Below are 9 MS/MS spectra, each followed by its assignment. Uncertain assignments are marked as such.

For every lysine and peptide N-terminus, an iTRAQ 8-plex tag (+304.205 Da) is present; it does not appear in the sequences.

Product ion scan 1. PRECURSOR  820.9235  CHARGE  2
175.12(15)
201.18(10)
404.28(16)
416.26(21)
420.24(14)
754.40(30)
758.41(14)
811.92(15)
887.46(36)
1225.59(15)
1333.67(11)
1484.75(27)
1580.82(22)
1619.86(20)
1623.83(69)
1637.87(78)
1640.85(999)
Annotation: y1 at 175.12 | y4 at 416.26 | y8 at 758.41 | y9 at 887.46 | b1 at 404.28 | b4 at 754.40 | b9 at 1225.59 | prec-H2O^2+ at 811.92 | prec at 1640.85
Top hit: VNVDEVGGEALGR with a sodium ion in place of a proton (+21.982 Da) (unlocalised) [0.40]

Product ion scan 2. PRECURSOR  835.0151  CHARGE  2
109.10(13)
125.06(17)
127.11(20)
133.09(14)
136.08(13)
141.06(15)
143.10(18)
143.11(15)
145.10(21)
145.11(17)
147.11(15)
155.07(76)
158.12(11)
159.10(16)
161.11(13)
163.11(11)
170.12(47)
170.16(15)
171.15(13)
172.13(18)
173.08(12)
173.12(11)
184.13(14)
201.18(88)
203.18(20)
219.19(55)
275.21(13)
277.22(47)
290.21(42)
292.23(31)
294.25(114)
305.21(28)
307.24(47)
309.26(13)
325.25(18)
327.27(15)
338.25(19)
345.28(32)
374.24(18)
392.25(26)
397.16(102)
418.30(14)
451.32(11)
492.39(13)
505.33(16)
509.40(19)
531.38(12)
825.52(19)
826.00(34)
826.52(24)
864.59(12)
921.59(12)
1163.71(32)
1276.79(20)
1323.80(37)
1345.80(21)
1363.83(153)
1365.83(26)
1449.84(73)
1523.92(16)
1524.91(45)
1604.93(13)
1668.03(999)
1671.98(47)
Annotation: y1 at 451.32 | y5 at 921.59 | y7 at 1163.71 | y8 at 1276.79 | b1 at 392.25 | b2 at 505.33 | prec-H2O^2+ at 825.52 | prec-NH3^2+ at 826.00 | prec at 1668.03 | intact tag at 305.21
Top hit: SILENLRSK via the M+1 peak [0.45]

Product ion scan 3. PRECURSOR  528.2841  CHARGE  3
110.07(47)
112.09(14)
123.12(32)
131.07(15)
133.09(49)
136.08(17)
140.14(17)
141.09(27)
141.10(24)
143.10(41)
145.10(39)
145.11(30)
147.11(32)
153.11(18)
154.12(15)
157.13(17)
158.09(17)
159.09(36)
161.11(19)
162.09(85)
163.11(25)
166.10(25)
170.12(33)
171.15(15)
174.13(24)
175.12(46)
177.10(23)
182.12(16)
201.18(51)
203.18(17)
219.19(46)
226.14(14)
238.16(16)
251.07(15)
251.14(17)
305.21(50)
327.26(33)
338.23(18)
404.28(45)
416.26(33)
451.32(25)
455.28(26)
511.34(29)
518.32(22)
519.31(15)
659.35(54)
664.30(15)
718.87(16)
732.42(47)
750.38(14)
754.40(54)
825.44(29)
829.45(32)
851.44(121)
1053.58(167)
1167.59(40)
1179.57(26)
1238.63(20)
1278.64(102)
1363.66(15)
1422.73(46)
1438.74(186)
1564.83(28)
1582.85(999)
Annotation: y1 at 175.12 | y4 at 416.26 | y7 at 659.35 | y9 at 829.45 | y12 at 1179.57 | b1 at 404.28 | b2 at 518.32 | b4 at 754.40 | b5 at 825.44 | b9 at 1167.59 | b10 at 1238.63 | y1-NH3 at 158.09 | prec at 1582.85 | immonium R-NH3 at 112.09 | intact tag at 305.21
Top hit: VNVDAVGGEALGR, carrying a sodium ion in place of a proton (+21.982 Da) at an undetermined site [0.40]

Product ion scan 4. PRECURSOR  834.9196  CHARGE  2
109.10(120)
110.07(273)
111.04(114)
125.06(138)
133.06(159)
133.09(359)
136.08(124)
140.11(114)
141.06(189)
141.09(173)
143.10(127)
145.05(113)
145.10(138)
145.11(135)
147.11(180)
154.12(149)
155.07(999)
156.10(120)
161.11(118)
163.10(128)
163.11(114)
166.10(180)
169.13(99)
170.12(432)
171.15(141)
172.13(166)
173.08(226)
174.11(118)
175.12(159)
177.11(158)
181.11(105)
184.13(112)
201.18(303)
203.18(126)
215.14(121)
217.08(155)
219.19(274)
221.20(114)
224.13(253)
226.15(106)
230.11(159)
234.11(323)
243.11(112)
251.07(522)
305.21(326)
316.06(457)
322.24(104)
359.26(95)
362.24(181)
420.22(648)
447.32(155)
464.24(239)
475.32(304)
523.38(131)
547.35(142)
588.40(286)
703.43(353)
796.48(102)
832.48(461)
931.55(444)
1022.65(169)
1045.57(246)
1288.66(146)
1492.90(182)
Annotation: y1 at 133.06 | y2 at 234.11 | b1 at 362.24 | b2 at 475.32 | b3 at 588.40 | b4 at 703.43 | b5 at 832.48 | b6 at 931.55 | b9 at 1288.66 | y2-NH3 at 217.08 | a2 at 447.32
Top hit: GLIDEVNQDFTN [0.99]
Chemical formula: C65[13C]7H113N18[15N]O26; Matched intensity: 22%; Bond coverage: 9 of 11; From protein: Fibrinogen alpha chain (FGA, P02671); Cleavage: one end was not made by the enzyme; Stretches of unproven order: N7-D9

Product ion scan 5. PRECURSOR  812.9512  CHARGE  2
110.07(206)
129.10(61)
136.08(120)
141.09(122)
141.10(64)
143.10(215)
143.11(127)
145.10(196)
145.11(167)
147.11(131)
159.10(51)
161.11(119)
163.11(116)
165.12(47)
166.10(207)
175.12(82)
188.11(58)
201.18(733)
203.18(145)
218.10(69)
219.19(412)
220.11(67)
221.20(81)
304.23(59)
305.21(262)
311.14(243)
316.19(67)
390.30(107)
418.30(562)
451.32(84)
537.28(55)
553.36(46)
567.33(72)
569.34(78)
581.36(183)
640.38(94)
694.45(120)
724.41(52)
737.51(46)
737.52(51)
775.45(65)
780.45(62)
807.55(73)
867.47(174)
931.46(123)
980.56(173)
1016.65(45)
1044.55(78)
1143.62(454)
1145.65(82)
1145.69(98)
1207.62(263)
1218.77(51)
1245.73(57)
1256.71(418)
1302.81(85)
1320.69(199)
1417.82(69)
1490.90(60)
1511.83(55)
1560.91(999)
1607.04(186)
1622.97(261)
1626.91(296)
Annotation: y3 at 316.19 | y5 at 569.34 | y6 at 640.38 | y9 at 931.46 | y10 at 1044.55 | y11 at 1207.62 | b1 at 418.30 | b2 at 581.36 | b3 at 694.45 | y9-CH4SO at 867.47 | y10-CH4SO at 980.56 | y11-CH4SO at 1143.62 | b9-CH4SO at 1245.73 | a1 at 390.30 | a2 at 553.36 | immonium Y at 136.08 | intact tag at 305.21
Top hit: IYISGM[Oxidation]APRPSL [0.99]
Chemical formula: C66[13C]7H121N18[15N]O20S; Matched intensity: 29%; Bond coverage: 6 of 11; From protein: Vitronectin (VTN, P04004); Cleavage: one end was not made by the enzyme; Stretches of unproven order: S4-M6, P8-R9, P10-L12

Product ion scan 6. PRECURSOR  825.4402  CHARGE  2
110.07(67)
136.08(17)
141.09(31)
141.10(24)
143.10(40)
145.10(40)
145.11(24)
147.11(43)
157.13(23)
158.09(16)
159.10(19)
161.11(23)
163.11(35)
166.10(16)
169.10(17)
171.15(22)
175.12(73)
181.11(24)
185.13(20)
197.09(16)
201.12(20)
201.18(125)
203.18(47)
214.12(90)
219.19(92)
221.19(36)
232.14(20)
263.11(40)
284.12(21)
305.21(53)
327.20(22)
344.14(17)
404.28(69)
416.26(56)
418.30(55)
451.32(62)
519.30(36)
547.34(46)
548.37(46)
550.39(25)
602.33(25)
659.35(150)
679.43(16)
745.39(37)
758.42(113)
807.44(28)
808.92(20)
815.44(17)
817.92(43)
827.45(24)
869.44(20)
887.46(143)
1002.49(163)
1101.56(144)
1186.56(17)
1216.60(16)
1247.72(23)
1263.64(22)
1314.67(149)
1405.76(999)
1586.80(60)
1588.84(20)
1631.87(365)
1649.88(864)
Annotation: nothing assigned
Top hit: no confident match

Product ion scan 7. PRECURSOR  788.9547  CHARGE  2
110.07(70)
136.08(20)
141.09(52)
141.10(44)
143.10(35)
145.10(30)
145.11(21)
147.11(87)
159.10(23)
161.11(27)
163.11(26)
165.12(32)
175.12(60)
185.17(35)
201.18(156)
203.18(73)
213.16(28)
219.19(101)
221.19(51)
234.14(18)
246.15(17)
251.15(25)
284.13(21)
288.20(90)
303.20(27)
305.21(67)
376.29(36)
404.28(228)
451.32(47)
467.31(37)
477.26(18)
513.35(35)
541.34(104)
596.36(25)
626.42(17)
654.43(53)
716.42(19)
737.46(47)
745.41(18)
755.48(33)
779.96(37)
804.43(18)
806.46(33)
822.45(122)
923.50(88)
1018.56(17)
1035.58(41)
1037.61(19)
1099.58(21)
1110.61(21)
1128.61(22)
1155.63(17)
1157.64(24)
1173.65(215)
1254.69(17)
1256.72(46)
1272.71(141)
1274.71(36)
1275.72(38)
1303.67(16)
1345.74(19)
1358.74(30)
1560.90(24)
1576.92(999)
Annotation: y1 at 451.32 | y4 at 822.45 | y5 at 923.50 | y7 at 1173.65 | b1 at 404.28 | b2 at 541.34 | b3 at 654.43 | b4 at 755.48 | y4-H2O at 804.43 | y7-H2O at 1155.63 | b4-H2O at 737.46 | a1 at 376.29 | a2 at 513.35 | a3 at 626.42 | prec-H2O^2+ at 779.96 | prec at 1576.92 | immonium H at 110.07 | intact tag at 305.21
Top hit: VHLTP[Oxidation]EEK [0.45]

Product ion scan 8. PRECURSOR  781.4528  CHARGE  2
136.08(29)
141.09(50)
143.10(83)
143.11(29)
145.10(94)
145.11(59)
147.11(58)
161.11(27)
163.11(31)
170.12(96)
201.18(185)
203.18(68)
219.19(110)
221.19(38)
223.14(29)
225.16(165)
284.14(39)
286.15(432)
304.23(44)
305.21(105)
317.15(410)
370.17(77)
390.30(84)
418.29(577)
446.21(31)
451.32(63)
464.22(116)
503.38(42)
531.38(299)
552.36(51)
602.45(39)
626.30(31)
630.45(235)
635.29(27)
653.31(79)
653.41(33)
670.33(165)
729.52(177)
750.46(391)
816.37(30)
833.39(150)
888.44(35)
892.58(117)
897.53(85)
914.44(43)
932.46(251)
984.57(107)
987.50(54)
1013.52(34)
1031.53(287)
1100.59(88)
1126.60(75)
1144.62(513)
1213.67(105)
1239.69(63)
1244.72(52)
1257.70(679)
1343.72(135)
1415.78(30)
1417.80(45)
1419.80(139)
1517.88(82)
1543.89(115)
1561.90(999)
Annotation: y2 at 286.15 | y5 at 670.33 | y6 at 833.39 | y7 at 932.46 | y8 at 1031.53 | y9 at 1144.62 | b1 at 418.29 | b2 at 531.38 | b3 at 630.45 | b4 at 729.52 | b5 at 892.58 | y3-NH3 at 370.17 | y5-NH3 at 653.31 | y6-NH3 at 816.37 | y7-H2O at 914.44 | y8-H2O at 1013.52 | y9-H2O at 1126.60 | a1 at 390.30 | a2 at 503.38 | a3 at 602.45 | prec at 1561.90 | internal PW at 284.14 | immonium Y at 136.08
Top hit: LLVVYPWTQ[Ammonia-loss]R [0.70]

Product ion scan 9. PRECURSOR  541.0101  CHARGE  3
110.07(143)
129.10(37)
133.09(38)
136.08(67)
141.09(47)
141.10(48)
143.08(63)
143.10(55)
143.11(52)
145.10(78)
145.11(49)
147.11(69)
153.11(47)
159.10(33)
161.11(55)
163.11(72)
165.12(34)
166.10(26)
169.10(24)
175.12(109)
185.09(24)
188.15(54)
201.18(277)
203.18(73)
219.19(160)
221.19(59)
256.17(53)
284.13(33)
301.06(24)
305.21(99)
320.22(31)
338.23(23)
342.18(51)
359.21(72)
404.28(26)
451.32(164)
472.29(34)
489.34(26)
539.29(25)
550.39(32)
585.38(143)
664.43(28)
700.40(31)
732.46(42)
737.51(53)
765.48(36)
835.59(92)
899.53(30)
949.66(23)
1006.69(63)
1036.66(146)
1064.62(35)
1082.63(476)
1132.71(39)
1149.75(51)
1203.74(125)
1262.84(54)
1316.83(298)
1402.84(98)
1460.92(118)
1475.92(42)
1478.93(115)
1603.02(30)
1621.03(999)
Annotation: y1 at 175.12 | y3 at 359.21 | y4 at 472.29 | y5 at 585.38 | y6 at 700.40 | y7 at 1132.71 | y8 at 1203.74 | b2 at 489.34 | b4 at 1036.66 | b5 at 1149.75 | b6 at 1262.84 | y3-NH3 at 342.18 | prec at 1621.03 | intact tag at 305.21
Top hit: IAKDLLPSR [0.99]
Chemical formula: C59[13C]14H129N19[15N]2O19; Matched intensity: 35%; Bond coverage: 7 of 8; From protein: Fibrinogen alpha chain (FGA, P02671); Cleavage: one end was not made by the enzyme; Stretches of unproven order: P7-S8

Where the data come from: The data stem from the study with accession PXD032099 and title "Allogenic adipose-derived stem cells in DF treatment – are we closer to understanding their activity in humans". The sample is from Homo sapiens. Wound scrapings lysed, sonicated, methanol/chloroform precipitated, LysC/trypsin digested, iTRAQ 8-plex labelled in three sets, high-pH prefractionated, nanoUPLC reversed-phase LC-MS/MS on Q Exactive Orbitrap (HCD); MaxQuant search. The proteins were cleaved with trypsin. Recorded on Q Exactive. Fragment peaks have been charge-reduced to 1+ wherever their charge could be determined.